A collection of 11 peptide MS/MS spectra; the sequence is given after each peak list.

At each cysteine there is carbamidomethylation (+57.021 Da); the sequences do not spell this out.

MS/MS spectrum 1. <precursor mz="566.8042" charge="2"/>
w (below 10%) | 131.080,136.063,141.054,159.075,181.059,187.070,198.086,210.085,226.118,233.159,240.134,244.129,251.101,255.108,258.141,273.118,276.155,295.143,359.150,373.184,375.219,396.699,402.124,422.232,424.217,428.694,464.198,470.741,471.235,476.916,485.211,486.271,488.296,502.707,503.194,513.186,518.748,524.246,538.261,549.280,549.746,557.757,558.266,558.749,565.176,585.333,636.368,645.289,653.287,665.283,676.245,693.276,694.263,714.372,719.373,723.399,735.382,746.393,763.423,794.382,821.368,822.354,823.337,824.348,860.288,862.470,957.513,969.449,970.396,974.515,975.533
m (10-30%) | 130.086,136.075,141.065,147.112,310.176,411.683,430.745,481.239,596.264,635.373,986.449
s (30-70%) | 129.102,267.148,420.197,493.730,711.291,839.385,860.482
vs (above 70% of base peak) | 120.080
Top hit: GTNPQFLVEK
Confidence: confident
Chemical formula: C51H81N13O16
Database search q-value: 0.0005
Observed mass: 1131.594 Da
Fragment matches:
  120.080 immonium F
  129.102 y1-H2O+
  130.086 y1-NH3+
  131.080 a2+
  141.065 b2-H2O+
  147.112 y1+
  159.075 b2+
  255.108 b3-H2O+
  258.141 y2-H2O+
  273.118 b3+
  276.155 y2+
  373.184 int. PQF
  375.219 y3+
  422.232 y7-NH3++
  430.745 y7++
  486.271 int. PQFL
  585.333 int. PQFLV
  635.373 y5+
  645.289 b6+
  763.423 y6+
  860.482 y7+
  974.515 y8+

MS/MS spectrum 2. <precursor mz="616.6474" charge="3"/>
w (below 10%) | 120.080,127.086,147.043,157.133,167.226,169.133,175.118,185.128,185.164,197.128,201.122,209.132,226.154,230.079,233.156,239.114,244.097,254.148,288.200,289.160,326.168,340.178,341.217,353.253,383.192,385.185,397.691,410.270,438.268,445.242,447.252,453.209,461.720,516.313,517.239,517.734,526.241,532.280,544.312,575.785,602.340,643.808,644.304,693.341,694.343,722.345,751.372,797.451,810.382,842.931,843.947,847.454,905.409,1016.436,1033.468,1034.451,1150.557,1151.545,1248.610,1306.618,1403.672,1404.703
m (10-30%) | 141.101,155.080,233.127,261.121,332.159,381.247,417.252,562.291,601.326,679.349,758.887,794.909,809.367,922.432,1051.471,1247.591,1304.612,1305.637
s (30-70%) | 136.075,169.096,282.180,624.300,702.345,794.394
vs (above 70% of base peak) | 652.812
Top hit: YPALVGPVEQDFDKNR
Confidence: confident
Chemical formula: C83H126N22O26
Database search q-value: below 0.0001
Observed mass: 1846.920 Da
Fragment matches:
  120.080 immonium F
  127.086 int. GP-CO
  136.075 immonium Y
  141.101 int. PA-CO
  155.080 int. GP
  157.133 int. AL-CO
  169.096 int. PA
  169.133 int. PV-CO
  175.118 y1+
  185.128 int. AL
  197.128 int. PV
  209.132 y3++
  233.127 a2+
  254.148 int. VGP
  261.121 b2+
  282.180 int. PAL
  289.160 y2+
  326.168 int. PVE
  332.159 b3+
  340.178 y5++
  341.217 int. ALVG
  381.247 int. PALV
  383.192 int. GPVE
  397.691 y6++
  417.252 y3+
  438.268 int. PALVG
  445.242 b4+
  453.209 y7-NH3++
  461.720 y7++
  516.313 a5+
  517.239 y8-H2O++
  526.241 y8++
  532.280 y4+
  544.312 b5+
  562.291 y15+++
  601.326 b6+
  624.300 y10++
  643.808 y11-H2O++
  644.304 y11-NH3++
  652.812 y11++
  679.349 y5+
  693.341 y12-H2O++
  702.345 y12++
  758.887 y13++
  797.451 b8+
  842.931 y15++
  905.409 y7-NH3+
  922.432 y7+
  1033.468 y8-H2O+
  1034.451 y8-NH3+
  1051.471 y8+
  1247.591 y10+
  1304.612 y11+
  1403.672 y12+

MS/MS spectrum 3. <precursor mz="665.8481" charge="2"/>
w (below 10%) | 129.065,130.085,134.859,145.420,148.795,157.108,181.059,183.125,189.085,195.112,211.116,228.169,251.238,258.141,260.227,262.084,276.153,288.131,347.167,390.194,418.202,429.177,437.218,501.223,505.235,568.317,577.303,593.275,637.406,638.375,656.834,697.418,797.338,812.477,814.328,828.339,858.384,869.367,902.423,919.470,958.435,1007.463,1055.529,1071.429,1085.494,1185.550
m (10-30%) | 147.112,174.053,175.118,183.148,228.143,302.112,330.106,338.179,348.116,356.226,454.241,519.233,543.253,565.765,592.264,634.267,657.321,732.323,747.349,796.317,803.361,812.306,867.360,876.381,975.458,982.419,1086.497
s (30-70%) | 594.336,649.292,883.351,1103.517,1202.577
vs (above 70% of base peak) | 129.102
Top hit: KVQVELDENEK
Confidence: confident
Chemical formula: C56H95N15O22
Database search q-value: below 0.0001
Observed mass: 1329.682 Da
Fragment matches:
  129.102 y1-H2O+
  130.085 y1-NH3+
  147.112 y1+
  228.169 b2+
  258.141 y2-H2O+
  276.153 y2+
  356.226 b3+
  390.194 y3+
  501.223 y4-H2O+
  519.233 y4+
  543.253 y9-H2O++
  593.275 y10-NH3++
  634.267 y5+
  656.834 parent-H2O++
  657.321 parent-NH3++
  697.418 b6+
  747.349 y6+
  858.384 y7-H2O+
  876.381 y7+
  958.435 y8-NH3+
  975.458 y8+
  1055.529 b9+
  1085.494 y9-H2O+
  1086.497 y9-NH3+
  1103.517 y9+
  1185.550 y10-NH3+
  1202.577 y10+

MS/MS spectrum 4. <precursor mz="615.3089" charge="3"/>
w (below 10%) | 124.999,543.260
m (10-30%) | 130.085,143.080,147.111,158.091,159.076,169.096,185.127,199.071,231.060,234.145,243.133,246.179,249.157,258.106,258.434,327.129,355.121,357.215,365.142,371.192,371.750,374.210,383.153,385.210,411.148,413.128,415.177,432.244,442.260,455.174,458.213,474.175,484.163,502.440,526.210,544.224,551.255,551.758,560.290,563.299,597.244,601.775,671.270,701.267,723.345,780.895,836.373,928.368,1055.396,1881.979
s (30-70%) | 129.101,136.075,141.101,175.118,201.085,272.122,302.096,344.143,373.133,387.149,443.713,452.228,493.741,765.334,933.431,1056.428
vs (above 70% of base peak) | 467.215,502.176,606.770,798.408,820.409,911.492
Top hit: GVQLRDEIPASSNQDSK
Confidence: fairly confident
Chemical formula: C75H126N24O30
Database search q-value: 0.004
Observed mass: 1842.905 Da
Fragment matches:
  129.101 a2+
  130.085 y1-NH3+
  147.111 y1+
  234.145 y2+
  458.213 y9-H2O++
  467.215 y9++
  765.334 y7+
  798.408 b7+
  836.373 y8+
  911.492 b8+
  933.431 y9+

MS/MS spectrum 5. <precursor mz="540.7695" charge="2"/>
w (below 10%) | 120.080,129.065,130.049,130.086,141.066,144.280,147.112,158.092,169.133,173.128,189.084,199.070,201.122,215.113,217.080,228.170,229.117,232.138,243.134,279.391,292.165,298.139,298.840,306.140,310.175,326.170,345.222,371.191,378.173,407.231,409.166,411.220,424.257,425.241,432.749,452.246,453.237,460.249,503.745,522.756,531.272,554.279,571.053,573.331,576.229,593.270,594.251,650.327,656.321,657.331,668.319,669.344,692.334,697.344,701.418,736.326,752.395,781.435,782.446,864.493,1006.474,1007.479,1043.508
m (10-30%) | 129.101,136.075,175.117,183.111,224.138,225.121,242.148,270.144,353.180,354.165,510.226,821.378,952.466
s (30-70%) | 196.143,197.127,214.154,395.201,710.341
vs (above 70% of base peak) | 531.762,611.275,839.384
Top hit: QLEVTDYGR
Confidence: confident
Chemical formula: C46H73N13O17
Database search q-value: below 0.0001
Observed mass: 1079.524 Da
Fragment matches:
  136.075 immonium Y
  158.092 y1-NH3+
  173.128 int. VT-CO
  175.117 y1+
  183.111 int. VT-H2O
  189.084 int. TD-CO
  199.070 int. TD-H2O
  201.122 int. VT
  214.154 a2+
  215.113 y2-NH3+
  217.080 int. TD
  224.138 b2-H2O+
  225.121 b2-NH3+
  229.117 int. EV
  232.138 y2+
  242.148 b2+
  243.134 int. LE
  306.140 y5++
  353.180 b3-H2O+
  354.165 b3-NH3+
  371.191 b3+
  378.173 y3-NH3+
  395.201 y3+
  452.246 b4-H2O+
  510.226 y4+
  531.762 parent-H2O++
  554.279 b5-NH3+
  593.270 y5-H2O+
  594.251 y5-NH3+
  611.275 y5+
  668.319 b6-H2O+
  692.334 y6-H2O+
  710.341 y6+
  821.378 y7-H2O+
  839.384 y7+
  952.466 y8+

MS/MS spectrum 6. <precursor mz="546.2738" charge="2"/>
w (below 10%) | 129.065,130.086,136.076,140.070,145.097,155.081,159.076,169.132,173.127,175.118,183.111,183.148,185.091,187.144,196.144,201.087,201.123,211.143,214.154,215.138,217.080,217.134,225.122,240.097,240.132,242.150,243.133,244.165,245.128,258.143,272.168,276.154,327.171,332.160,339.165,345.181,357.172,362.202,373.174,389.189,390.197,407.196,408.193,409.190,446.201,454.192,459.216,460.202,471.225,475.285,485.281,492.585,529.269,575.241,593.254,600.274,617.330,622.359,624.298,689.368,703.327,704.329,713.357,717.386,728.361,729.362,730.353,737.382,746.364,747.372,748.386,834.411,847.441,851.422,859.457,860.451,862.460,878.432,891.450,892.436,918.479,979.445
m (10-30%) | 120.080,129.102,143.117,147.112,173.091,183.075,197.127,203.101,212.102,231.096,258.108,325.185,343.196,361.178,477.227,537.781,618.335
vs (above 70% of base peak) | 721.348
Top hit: EAGIPFSNEK
Confidence: confident
Chemical formula: C48H74N12O17
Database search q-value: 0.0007
Observed mass: 1090.533 Da
Fragment matches:
  120.080 immonium F
  129.065 int. AG
  129.102 y1-H2O+
  130.086 y1-NH3+
  147.112 y1+
  173.091 a2+
  183.075 b2-H2O+
  183.148 int. IP-CO
  201.087 b2+
  211.143 int. IP
  217.134 int. PF-CO
  240.097 b3-H2O+
  242.150 int. AGI
  245.128 int. PF
  258.108 b3+
  258.143 y2-H2O+
  276.154 y2+
  332.160 int. PFS
  361.178 y6++
  373.174 y3-NH3+
  390.197 y3+
  446.201 int. PFSN
  459.216 y4-H2O+
  460.202 y4-NH3+
  477.227 y4+
  575.241 int. PFSNE
  624.298 y5+
  704.329 y6-NH3+
  721.348 y6+
  891.450 y8+

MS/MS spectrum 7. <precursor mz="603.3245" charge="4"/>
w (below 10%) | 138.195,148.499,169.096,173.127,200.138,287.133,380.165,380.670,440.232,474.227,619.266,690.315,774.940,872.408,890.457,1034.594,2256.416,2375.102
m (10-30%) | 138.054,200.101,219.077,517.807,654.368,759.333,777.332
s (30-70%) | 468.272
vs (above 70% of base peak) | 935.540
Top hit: AM(ox)ADTLASILSSAQVPAITIHGAR
Confidence: fairly confident
Chemical formula: C103H176N30O34S
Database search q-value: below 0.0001
Observed mass: 2409.269 Da
Fragment matches:
  169.096 int. PA
  200.101 int. AQ
  219.077 b2+
  287.133 int. SAQ
  440.232 y4+
  468.272 y9++
  517.807 y10++
  619.266 b6+
  654.368 y6+
  690.315 b7+
  759.333 b8-H2O+
  777.332 b8+
  872.408 b9-H2O+
  935.540 y9+
  1034.594 y10+

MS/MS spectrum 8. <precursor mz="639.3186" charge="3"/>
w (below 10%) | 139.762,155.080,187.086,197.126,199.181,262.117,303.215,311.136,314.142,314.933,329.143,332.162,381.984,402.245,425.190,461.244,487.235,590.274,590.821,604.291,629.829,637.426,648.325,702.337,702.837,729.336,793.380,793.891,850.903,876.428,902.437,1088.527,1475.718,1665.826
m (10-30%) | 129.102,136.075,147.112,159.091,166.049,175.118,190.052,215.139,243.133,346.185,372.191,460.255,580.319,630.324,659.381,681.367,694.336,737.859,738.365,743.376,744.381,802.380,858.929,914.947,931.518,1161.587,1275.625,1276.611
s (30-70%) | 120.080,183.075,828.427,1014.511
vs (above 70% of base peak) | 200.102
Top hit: AQIEAQNFWFTYNRK
Confidence: confident
Chemical formula: C89H126N24O24
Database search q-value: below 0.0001
Observed mass: 1914.934 Da
Fragment matches:
  120.080 immonium F
  129.102 y1-H2O+
  136.075 immonium Y
  147.112 y1+
  159.091 immonium W
  183.075 b2-NH3+
  200.102 b2+
  215.139 int. IE-CO
  243.133 int. IE
  262.117 int. NF
  303.215 y2+
  311.136 int. EAQ-H2O
  329.143 int. EAQ
  580.319 y4+
  681.367 y5+
  702.337 y10++
  702.837 y10++ iso1
  737.859 y11++
  793.380 y12-H2O++
  802.380 y12++
  828.427 y6+
  858.929 y13++
  876.428 b14-H2O++
  902.437 b8+
  1014.511 y7+
  1088.527 b9+
  1161.587 y8+
  1275.625 y9+

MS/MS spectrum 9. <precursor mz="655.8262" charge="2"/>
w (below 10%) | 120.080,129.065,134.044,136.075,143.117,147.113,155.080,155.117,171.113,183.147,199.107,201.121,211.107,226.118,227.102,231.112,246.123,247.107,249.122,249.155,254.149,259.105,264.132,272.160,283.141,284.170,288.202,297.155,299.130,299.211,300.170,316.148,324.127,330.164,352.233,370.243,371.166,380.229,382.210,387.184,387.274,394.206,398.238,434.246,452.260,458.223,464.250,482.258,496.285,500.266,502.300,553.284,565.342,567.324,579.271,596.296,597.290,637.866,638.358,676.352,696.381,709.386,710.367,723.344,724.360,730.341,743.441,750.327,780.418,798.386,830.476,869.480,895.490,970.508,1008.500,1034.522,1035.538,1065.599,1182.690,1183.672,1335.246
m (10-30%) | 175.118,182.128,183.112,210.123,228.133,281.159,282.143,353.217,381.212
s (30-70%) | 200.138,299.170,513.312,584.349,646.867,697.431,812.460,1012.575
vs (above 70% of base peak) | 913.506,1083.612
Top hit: EFGM(ox)SQIDVLR
Confidence: fairly confident
Chemical formula: C56H91N15O19S
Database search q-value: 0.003
Observed mass: 1309.638 Da
Fragment matches:
  120.080 immonium F
  175.118 y1+
  249.122 a2+
  259.105 b2-H2O+
  288.202 y2+
  370.243 y3-NH3+
  387.274 y3+
  502.300 y4+
  743.441 y6+
  812.460 y7-H2O+
  830.476 y7+
  913.506 y8-CH4SO+
  1034.522 y9+

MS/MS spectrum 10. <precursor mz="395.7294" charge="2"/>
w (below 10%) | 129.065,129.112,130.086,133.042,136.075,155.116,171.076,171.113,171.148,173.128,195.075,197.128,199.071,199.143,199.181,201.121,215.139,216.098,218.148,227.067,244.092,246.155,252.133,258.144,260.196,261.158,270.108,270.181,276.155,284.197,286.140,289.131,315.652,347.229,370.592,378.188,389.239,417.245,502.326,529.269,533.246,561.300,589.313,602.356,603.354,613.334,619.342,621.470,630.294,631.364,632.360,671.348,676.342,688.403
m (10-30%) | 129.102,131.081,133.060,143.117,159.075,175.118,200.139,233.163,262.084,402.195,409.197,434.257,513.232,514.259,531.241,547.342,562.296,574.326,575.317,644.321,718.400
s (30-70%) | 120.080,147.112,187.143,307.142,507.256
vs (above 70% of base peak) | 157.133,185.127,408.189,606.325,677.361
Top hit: IAVVTCK
Confidence: confident
Chemical formula: C34H63N9O10S
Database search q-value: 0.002
Observed mass: 789.444 Da
Fragment matches:
  129.102 y1-H2O+
  130.086 y1-NH3+
  133.042 immonium C(cam)
  143.117 int. AV-CO
  147.112 y1+
  157.133 a2+
  171.113 int. AV
  171.148 int. VV-CO
  173.128 int. VT-CO
  185.127 b2+
  199.143 int. VV
  201.121 int. VT
  262.084 int. TC
  270.181 int. AVV
  284.197 b3+
  289.131 y2-H2O+
  307.142 y2+
  408.189 y3+
  507.256 y4+
  606.325 y5+
  677.361 y6+

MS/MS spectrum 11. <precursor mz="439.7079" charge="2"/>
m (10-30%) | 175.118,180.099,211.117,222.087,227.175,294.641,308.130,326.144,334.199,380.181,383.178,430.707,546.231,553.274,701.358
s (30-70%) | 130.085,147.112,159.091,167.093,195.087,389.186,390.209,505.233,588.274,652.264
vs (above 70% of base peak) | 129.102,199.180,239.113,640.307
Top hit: THSYGWK
Confidence: fairly confident
Chemical formula: C41H55N11O11
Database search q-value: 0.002
Observed mass: 877.401 Da
Fragment matches:
  129.102 y1-H2O+
  130.085 y1-NH3+
  147.112 y1+
  159.091 immonium W
  211.117 a2+
  239.113 b2+
  326.144 b3+
  380.181 y6-H2O++
  389.186 y6++
  390.209 y3+
  430.707 parent-H2O++
  546.231 b5+
  553.274 y4+
  640.307 y5+

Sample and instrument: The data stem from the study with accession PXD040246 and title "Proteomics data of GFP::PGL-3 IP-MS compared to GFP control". The sample originates from Caenorhabditis elegans. Protease for the digest: trypsin. Setup: Orbitrap Exploris 480, HCD.